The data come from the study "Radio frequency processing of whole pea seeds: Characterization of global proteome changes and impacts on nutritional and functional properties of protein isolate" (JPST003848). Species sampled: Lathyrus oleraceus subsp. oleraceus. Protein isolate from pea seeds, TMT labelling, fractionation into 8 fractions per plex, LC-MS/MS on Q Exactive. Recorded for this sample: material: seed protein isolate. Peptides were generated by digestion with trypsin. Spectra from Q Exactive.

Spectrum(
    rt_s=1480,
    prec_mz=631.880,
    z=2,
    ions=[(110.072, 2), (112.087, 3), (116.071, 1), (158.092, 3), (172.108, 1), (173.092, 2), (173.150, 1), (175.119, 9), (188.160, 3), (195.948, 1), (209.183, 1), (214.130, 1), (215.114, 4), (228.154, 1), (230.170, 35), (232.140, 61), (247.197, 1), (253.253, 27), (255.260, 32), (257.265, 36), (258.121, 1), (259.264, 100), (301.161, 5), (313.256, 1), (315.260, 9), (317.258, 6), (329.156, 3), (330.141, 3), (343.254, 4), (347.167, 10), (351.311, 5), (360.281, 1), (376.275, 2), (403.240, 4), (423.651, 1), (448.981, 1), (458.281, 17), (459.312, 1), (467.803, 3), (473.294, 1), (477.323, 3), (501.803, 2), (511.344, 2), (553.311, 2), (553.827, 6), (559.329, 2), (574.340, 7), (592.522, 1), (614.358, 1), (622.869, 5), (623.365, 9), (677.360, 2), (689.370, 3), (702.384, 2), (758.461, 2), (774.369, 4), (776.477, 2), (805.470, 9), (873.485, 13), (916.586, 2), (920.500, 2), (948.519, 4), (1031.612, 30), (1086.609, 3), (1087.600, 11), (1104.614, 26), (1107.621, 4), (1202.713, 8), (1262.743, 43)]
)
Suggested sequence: [TMT6plex]-IDTK[TMT6plex]DGR
Match probability: 0.99
Other contenders: none close
Share of listed intensity explained: 45%; Bonds covered: 6 of 6; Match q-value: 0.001; Organism: Pisum sativum; Neutral mass: 1261.745 Da; Order not shown by the fragments: none
Interpreted peaks: 112.087 imm. R-NH3, 158.092 y1-NH3+, 175.119 y1+, 214.130 y2-H2O+, 215.114 y2-NH3+, 230.170 tag ion, 232.140 y2+, 315.260 a1+, 329.156 y3-H2O+, 330.141 y3-NH3+, 343.254 b1+, 347.167 y3+, 403.240 y5++, 458.281 b2+, 559.329 b3+, 574.340 internal DTK[TMT6plex], 622.869 precursor-H2O++, 623.365 precursor-NH3++, 689.370 internal DTK[TMT6plex]D, 805.470 y5+, 916.586 b4+, 920.500 y6+, 1031.612 b5+, 1262.743 precursor+